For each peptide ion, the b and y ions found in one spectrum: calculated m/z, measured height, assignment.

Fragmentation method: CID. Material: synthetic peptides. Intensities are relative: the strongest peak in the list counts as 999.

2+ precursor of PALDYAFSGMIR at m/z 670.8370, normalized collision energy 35
282.181 208 b(3)+
288.203 111 y(2)+
391.205 52 y(7)++
397.208 680 b(4)+
419.243 429 y(3)+
472.737 29 y(8)++
476.265 233 y(4)+
530.250 24 y(9)++
560.271 291 b(5)+
563.297 799 y(5)+
622.311 93 y(11)++
631.309 727 b(6)+
710.365 971 y(6)+
778.377 198 b(7)+
781.403 999 y(7)+
865.409 132 b(8)+
922.430 79 b(9)+
944.466 937 y(8)+
1053.471 84 b(10)+
1059.493 692 y(9)+
1166.555 87 b(11)+
1172.577 572 y(10)+
1243.614 96 y(11)+

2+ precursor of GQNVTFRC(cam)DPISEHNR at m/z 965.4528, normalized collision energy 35
289.162 3 y(2)+
300.130 2 b(3)+
426.221 40 y(3)+
482.227 3 b(8)++
484.233 5 y(8)++
500.246 3 b(5)+
555.263 9 y(4)+
564.249 9 y(9)++
588.267 4 b(10)++
642.295 27 y(5)+
642.299 27 y(10)++
644.809 14 b(11)++
647.315 7 b(6)+
688.325 4 b(12)++
715.833 14 y(11)++
755.379 5 y(6)+
766.357 6 y(12)++
803.416 24 b(7)+
821.376 12 b(14)++
852.432 940 y(7)+
872.913 13 y(14)++
878.397 25 b(15)++
936.942 11 y(15)++
967.459 1 y(8)+
1078.474 999 b(9)+
1127.490 8 y(9)+
1175.526 1 b(10)+
1283.591 2 y(10)+
1288.610 21 b(11)+
1375.642 6 b(12)+
1430.659 1 y(11)+
1504.685 61 b(13)+
1641.744 6 b(14)+
1755.787 22 b(15)+

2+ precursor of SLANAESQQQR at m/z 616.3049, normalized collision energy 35
175.119 24 y(1)+
201.123 87 b(2)+
272.160 100 b(3)+
303.178 209 y(2)+
386.203 141 b(4)+
388.188 39 y(6)++
423.707 26 y(7)++
431.236 345 y(3)+
457.241 274 b(5)+
480.728 192 y(8)++
516.247 910 y(9)++
559.295 238 y(4)+
572.789 23 y(10)++
586.283 250 b(6)+
646.327 999 y(5)+
673.315 57 b(7)+
775.369 891 y(6)+
801.374 109 b(8)+
846.406 394 y(7)+
929.432 134 b(9)+
960.449 316 y(8)+
1031.486 172 y(9)+
1057.491 142 b(10)+

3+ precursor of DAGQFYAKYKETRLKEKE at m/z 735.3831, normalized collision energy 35
244.093 20 b(3)+
267.150 6 y(4)++
276.155 42 y(2)+
372.151 38 b(4)+
405.198 36 y(3)+
441.211 4 b(8)++
452.267 187 y(7)++
516.788 38 y(8)++
519.220 41 b(5)+
533.293 20 y(4)+
580.835 38 y(9)++
586.790 3 b(10)++
646.377 34 y(5)+
651.312 46 b(11)++
662.367 188 y(10)++
682.283 61 b(6)+
701.836 24 b(12)++
726.414 238 y(11)++
753.320 35 b(7)+
761.933 257 y(12)++
779.886 49 b(13)++
802.478 22 y(6)+
836.428 48 b(14)++
843.465 830 y(13)++
881.415 6 b(8)+
900.476 290 b(15)++
903.526 48 y(7)+
916.999 999 y(14)++
964.997 195 b(16)++
981.028 99 y(15)++
1009.539 483 y(16)++
1029.044 75 b(17)++
1032.568 50 y(8)+
1044.479 24 b(9)+
1045.057 24 y(17)++
1160.663 16 y(9)+
1172.573 14 b(10)+
1301.616 41 b(11)+
1323.727 17 y(10)+
1451.822 1 y(11)+
1522.859 1 y(12)+
1558.765 4 b(13)+

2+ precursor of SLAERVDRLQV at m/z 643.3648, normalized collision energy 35
201.123 67 b(2)+
246.145 18 y(2)+
272.160 30 b(3)+
279.156 2 b(5)++
328.690 3 b(6)++
359.229 14 y(3)+
365.216 4 y(6)++
386.203 5 b(7)++
401.203 20 b(4)+
443.267 577 y(7)++
464.254 439 b(8)++
507.788 46 y(8)++
515.330 918 y(4)+
520.796 135 b(9)++
543.307 61 y(9)++
557.304 143 b(5)+
584.825 363 b(10)++
599.849 37 y(10)++
630.357 169 y(5)+
656.373 44 b(6)+
729.425 223 y(6)+
771.400 999 b(7)+
885.526 59 y(7)+
927.501 25 b(8)+
1014.569 3 y(8)+
1040.585 13 b(9)+
1085.606 4 y(9)+
1168.643 2 b(10)+

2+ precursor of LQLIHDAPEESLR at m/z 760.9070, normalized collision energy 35
242.150 132 b(2)+
288.203 5 y(2)+
355.234 240 b(3)+
375.235 50 y(3)+
396.224 3 b(7)++
401.209 7 y(7)++
458.722 4 y(8)++
468.318 52 b(4)+
504.278 84 y(4)+
509.272 7 b(9)++
527.252 276 y(9)++
583.794 133 y(10)++
605.377 183 b(5)+
617.309 7 b(11)++
633.320 23 y(5)+
640.336 250 y(11)++
704.365 56 y(12)++
720.404 296 b(6)+
730.373 411 y(6)+
791.441 191 b(7)+
801.410 550 y(7)+
888.494 16 b(8)+
916.437 528 y(8)+
1017.536 54 b(9)+
1053.496 999 y(9)+
1146.579 72 b(10)+
1166.580 202 y(10)+
1233.611 12 b(11)+
1279.664 118 y(11)+
1346.695 34 b(12)+
1407.723 1 y(12)+